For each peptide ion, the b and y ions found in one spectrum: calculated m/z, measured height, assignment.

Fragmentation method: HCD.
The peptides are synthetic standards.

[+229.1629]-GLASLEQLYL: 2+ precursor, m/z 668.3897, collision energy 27
[132.1019,1] "y1"
[295.1652,64] "y2"
[408.2493,4] "y3"
[471.3128,8] "b3"
[536.3079,2] "y4"
[558.3448,16] "b4"
[671.4290,45] "b5"
[800.4716,31] "b6"
[928.5301,100] "b7"
[1041.6141,72] "b8"
[1204.6775,2] "b9"

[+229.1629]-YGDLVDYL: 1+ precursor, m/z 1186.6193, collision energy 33
[393.2336,18] "b1"
[450.2550,8] "b2"
[565.2819,100] "b3"
[678.3660,43] "b4"
[777.4344,28] "b5"
[892.4614,78] "b6"
[1055.5247,10] "b7"

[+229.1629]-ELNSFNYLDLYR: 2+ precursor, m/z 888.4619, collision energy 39
[175.1190,57] "y1"
[338.1823,11] "y2"
[359.2128,69] "b1"
[451.2664,100] "y3"
[472.2969,20] "b2"
[566.2933,8] "y4"
[586.3398,20] "b3"
[673.3718,19] "b4"
[679.3774,4] "y5"
[820.4402,11] "b5"
[842.4407,3] "y6"
[934.4832,21] "b6"
[956.4836,3] "y7"
[1097.5465,7] "b7"
[1103.5520,3] "y8"
[1190.5841,5] "y9"
[1210.6306,2] "b8"
[1304.6270,5] "y10"
[1325.6575,9] "b9"
[1417.7111,5] "y11"

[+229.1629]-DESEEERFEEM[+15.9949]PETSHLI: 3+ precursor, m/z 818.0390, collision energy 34
[132.1019,2] "y1"
[245.1860,12] "y2"
[345.1971,41] "b1"
[382.2449,18] "y3"
[469.2769,3] "y4"
[474.2397,12] "b2"
[552.7540,14] "b7²⁺"
[561.2718,7] "b3"
[626.2881,6] "b8²⁺"
[690.3144,20] "b4"
[690.8094,32] "b9²⁺"
[755.3307,100] "b10²⁺"
[819.3569,21] "b5"
[828.8484,85] "b11²⁺"
[941.8961,25] "b13²⁺"
[946.4225,20] "y15²⁺"
[948.3995,8] "b6"
[989.9386,41] "y16²⁺"
[992.4200,21] "b14²⁺"
[1035.9360,29] "b15²⁺"
[1104.4655,7] "b16²⁺"

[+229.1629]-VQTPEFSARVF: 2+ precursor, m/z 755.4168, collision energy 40
[166.0863,10] "y1"
[265.1547,12] "y2"
[329.2386,100] "b1"
[421.2558,9] "y3"
[457.2972,85] "b2"
[492.2929,8] "y4"
[558.3448,69] "b3"
[579.3250,12] "y5"
[623.3431,10] "b9²⁺"
[726.3933,26] "y6"
[784.4402,43] "b5"
[931.5087,7] "b6"
[952.4887,20] "y8"
[1018.5406,6] "b7"
[1053.5364,5] "y9"
[1089.5778,8] "b8"
[1181.5950,5] "y10"

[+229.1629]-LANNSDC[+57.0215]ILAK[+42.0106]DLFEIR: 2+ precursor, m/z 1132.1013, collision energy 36
[175.1190,51] "y1"
[288.2030,78] "y2"
[343.2543,73] "b1"
[414.2914,37] "b2"
[417.2456,7] "y3"
[528.3343,28] "b3"
[564.3140,9] "y4"
[642.3773,18] "b4"
[677.3981,100] "y5"
[729.4092,10] "b5"
[792.4250,15] "y6"
[844.4362,51] "b6"
[1004.4669,25] "b7"
[1033.5676,17] "y8"
[1117.5509,19] "b8"
[1146.6517,10] "y9"
[1230.6350,24] "b9"
[1259.7358,6] "y10"
[1301.6721,15] "b10"
[1419.7665,18] "y11"

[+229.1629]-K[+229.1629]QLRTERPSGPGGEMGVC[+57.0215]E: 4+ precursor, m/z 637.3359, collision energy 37
[148.0604,13] "y1"
[308.0911,43] "y2"
[492.8396,1] "b4²⁺"
[537.9947,1] "b10³⁺"
[589.3528,1] "b12³⁺"
[607.8847,3] "b6²⁺"
[608.3599,6] "b13³⁺"
[651.3741,51] "b14³⁺"
[685.9352,1] "b7²⁺"
[695.0543,15] "b15³⁺"
[714.0614,100] "b16³⁺"
[747.0842,18] "b17³⁺"
[976.5576,2] "b14²⁺"
[1042.0778,1] "b15²⁺"
[1070.5885,11] "b16²⁺"

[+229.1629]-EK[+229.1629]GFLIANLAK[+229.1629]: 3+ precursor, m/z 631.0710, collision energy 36
[358.7390,4] "b2²⁺"
[359.2128,5] "b1"
[376.2757,29] "y1"
[387.2497,6] "b3²⁺"
[447.3128,57] "y2"
[460.7839,52] "b4²⁺"
[517.3259,100] "b5²⁺"
[560.3969,24] "y3"
[573.8680,69] "b6²⁺"
[609.3865,49] "b7²⁺"
[666.4080,56] "b8²⁺"
[674.4398,33] "y4"
[716.4707,1] "b2"
[722.9500,16] "b9²⁺"
[745.4769,45] "y5"
[758.4686,6] "b10²⁺"
[767.0001,5] "y10²⁺"
[773.4922,2] "b3"
[858.5610,18] "y6"
[920.5605,6] "b4"
[971.6451,5] "y7"
[1033.6447,10] "b5"
[1118.7135,2] "y8"
[1146.7288,5] "b6"
[1175.7350,3] "y9"
[1217.7659,3] "b7"
[1331.8087,3] "b8"
[1444.8928,1] "b9"

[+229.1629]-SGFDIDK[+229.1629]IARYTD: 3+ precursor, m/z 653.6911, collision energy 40
[134.0448,2] "y1"
[235.0925,13] "y2"
[317.2022,15] "b1"
[374.2237,11] "b2"
[521.2921,31] "b3"
[548.3217,71] "y7²⁺"
[554.2569,6] "y4"
[605.8351,3] "y8²⁺"
[611.3476,59] "b7²⁺"
[625.2940,10] "y5"
[636.3190,100] "b4"
[662.3771,44] "y9²⁺"
[667.8896,23] "b8²⁺"
[703.4082,18] "b9²⁺"
[719.8906,3] "y10²⁺"
[738.3781,8] "y6"
[749.4031,5] "b5"
[821.9355,10] "y12²⁺"
[864.4301,50] "b6"
[1095.6360,4] "y7"

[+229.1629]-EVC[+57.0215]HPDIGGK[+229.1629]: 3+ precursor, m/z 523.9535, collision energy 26
[376.2757,1] "y1"
[378.1890,26] "b4²⁺"
[408.2448,100] "y6²⁺"
[426.7154,1] "b5²⁺"
[433.2972,11] "y2"
[458.2812,1] "b2"
[476.7743,3] "y7²⁺"
[484.2289,57] "b6²⁺"
[490.3187,51] "y3"
[540.7709,39] "b7²⁺"
[569.2816,11] "b8²⁺"
[603.4027,28] "y4"
[618.3119,15] "b3"
[718.4297,13] "y5"
[755.3708,65] "b4"
[815.4824,18] "y6"

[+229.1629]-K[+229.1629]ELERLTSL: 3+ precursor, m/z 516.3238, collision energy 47
[132.1019,46] "y1"
[219.1339,44] "y2"
[294.2177,21] "b1²⁺"
[358.7390,93] "b2²⁺"
[415.2810,62] "b3²⁺"
[479.8023,100] "b4²⁺"
[587.4281,4] "b1"
[589.3668,19] "y5"
[716.4707,6] "b2"
[718.4094,18] "y6"
[831.4935,18] "y7"
[958.5974,7] "b4"
[960.5360,12] "y8"

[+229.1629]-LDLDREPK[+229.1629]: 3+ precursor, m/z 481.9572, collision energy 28
[237.1679,10] "y2²⁺"
[343.2543,3] "b1"
[376.2757,7] "y1"
[379.7397,64] "y4²⁺"
[421.7503,23] "b5²⁺"
[437.2532,2] "y5²⁺"
[458.2812,47] "b2"
[473.3285,45] "y2"
[486.2716,24] "b6²⁺"
[493.7953,100] "y6²⁺"
[551.3087,6] "y7²⁺"
[571.3653,7] "b3"
[602.3711,9] "y3"
[686.3922,26] "b4"

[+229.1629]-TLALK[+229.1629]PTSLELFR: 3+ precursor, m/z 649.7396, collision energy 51
[175.1190,100] "y1"
[322.1874,16] "y2"
[331.2179,80] "b1"
[339.2027,4] "y5²⁺"
[435.2714,30] "y3"
[444.3019,72] "b2"
[493.3441,47] "b5²⁺"
[515.3391,100] "b3"
[564.3140,7] "y4"
[592.3943,7] "b7²⁺"
[628.4232,37] "b4"
[635.9104,8] "b8²⁺"
[677.3981,6] "y5"
[764.4301,10] "y6"
[865.4778,4] "y7"
[962.5306,27] "y8"

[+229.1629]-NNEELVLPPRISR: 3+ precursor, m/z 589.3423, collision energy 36
[175.1190,61] "y1"
[262.1510,2] "y2"
[314.6981,3] "y5²⁺"
[344.2131,10] "b1"
[363.2245,44] "y6²⁺"
[375.2350,5] "y3"
[419.7665,14] "y7²⁺"
[458.2561,14] "b2"
[469.3007,6] "y8²⁺"
[525.8428,25] "y9²⁺"
[587.2986,30] "b3"
[628.3889,13] "y5"
[654.8853,5] "y11²⁺"
[696.3959,7] "b10²⁺"
[711.9068,8] "y12²⁺"
[716.3412,100] "b4"
[725.4417,54] "y6"
[796.4539,21] "b12²⁺"
[829.4253,100] "b5"
[838.5258,14] "y7"
[928.4937,57] "b6"
[937.5942,5] "y8"
[1041.5778,15] "b7"